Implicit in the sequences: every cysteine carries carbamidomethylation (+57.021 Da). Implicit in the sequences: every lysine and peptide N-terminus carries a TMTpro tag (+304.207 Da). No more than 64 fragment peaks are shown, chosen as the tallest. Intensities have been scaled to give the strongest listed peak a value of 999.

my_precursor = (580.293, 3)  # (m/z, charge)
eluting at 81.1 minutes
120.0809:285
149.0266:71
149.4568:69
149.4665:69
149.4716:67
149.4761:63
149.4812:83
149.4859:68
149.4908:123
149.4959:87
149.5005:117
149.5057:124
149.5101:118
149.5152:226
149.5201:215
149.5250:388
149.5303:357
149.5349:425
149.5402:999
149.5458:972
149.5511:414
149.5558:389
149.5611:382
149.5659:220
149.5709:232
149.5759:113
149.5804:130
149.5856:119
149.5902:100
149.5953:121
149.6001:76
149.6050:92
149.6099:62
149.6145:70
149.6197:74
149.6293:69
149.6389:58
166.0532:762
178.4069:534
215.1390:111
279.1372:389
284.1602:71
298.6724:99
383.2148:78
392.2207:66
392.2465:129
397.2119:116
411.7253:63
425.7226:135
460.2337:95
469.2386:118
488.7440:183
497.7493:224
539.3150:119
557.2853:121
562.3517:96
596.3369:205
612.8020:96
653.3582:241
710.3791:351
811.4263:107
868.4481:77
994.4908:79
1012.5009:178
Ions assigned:
166.0532	y1
279.1372	y2
392.2207	y3
392.2465	b1
539.3150	b2
596.3369	b3
653.3582	b4
710.3791	b5
811.4263	b6
868.4481	b7
1012.5009	b9
215.1390	y2-CH4SO
994.4908	b9-H2O
120.0809	imm F
Shortlist:
1. SFGGGTGSGFTSLLM(ox) | 99%
Share of listed intensity explained: 25%
Backbone bonds with an ion: 11 of 14
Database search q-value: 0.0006
Cleavage: one end was not made by the enzyme

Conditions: Taxonomy: Homo sapiens. Peptides were generated by digestion with trypsin. Spectra were acquired by HCD fragmentation; the instrument was Orbitrap Fusion Lumos.